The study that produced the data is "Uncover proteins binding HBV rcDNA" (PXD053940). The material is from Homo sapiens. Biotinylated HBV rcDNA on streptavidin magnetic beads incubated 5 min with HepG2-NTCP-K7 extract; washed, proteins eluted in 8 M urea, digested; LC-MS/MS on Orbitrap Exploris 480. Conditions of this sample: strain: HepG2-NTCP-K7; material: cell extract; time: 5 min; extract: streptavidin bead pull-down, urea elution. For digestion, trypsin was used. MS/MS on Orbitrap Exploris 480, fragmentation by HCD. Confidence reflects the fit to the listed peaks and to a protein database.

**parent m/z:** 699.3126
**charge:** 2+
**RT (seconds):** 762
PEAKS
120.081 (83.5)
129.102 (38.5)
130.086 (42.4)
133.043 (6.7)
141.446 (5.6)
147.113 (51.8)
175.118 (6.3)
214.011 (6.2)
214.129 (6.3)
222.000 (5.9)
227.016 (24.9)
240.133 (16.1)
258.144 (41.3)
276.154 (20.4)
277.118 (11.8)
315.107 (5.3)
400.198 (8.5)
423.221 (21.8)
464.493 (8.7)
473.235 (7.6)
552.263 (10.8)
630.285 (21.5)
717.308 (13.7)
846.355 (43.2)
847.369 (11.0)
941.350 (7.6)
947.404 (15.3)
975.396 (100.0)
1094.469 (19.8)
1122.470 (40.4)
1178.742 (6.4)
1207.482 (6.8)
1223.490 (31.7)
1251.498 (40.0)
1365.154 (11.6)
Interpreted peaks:
ion	m/z
y1	147.113
y2	276.154
y3	423.221
y4	552.263
b1	214.129
b3	400.198
b5	630.285
b6	717.308
b7	846.355
b8	975.396
b9	1122.470
b10	1251.498
y1-H2O	129.102
y1-NH3	130.086
y2-H2O	258.144
a8	947.404
a9	1094.469
int EF	277.118
Imm-F	120.081
Possible identities:
* (cam)-RGETESEEFEK	60%
* RGE(cam)TESEEFEK	5%
* none of these	35%
These differ only in where the modification sits.
Neutral mass: 1396.611 Da